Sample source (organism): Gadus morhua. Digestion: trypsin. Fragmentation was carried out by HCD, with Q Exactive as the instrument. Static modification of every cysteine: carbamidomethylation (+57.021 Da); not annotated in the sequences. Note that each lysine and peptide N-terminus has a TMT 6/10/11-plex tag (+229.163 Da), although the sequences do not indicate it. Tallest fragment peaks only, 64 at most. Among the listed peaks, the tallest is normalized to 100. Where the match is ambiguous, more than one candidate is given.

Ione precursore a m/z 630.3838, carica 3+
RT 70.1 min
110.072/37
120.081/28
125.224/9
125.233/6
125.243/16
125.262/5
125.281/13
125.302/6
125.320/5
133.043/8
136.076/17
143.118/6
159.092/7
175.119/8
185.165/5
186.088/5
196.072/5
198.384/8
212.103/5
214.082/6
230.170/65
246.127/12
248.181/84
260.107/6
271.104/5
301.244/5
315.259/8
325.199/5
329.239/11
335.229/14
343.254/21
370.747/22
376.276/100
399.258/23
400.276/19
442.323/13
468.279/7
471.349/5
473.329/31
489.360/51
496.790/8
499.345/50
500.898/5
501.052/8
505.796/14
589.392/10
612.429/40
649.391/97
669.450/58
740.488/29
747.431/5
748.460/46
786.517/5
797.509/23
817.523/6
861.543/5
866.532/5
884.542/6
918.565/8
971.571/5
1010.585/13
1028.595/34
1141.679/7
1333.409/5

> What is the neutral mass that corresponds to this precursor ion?
The m/z less the proton mass (1.00728), all multiplied by 3, is 1888.130 Da.

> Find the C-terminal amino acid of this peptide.
Lysine, i.e. K.

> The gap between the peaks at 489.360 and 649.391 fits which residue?
The interval measures 160.031 and matches cysteine (C) with carbamidomethylation, residue mass 160.031.

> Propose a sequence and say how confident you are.
VAVIGAGSSGLVCIK
Probability correct: 99%

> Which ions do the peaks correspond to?
376.28 y1 | 489.36 y2 | 649.39 y3 | 325.20 y3(2+) | 748.46 y4 | 861.54 y5 | 918.57 y6 | 329.24 b1 | 400.28 b2 | 499.35 b3 | 612.43 b4 | 669.45 b5 | 740.49 b6 | 797.51 b7 | 884.54 b8 | 971.57 b9 | 1028.60 b10 | 1141.68 b11 | 866.53 b8-18 | 1010.59 b10-18 | 301.24 a1 | 471.35 a3 | 186.09 GAG internal | 260.11 VC internal | 133.04 immonium C(cam) | 230.17 tag ion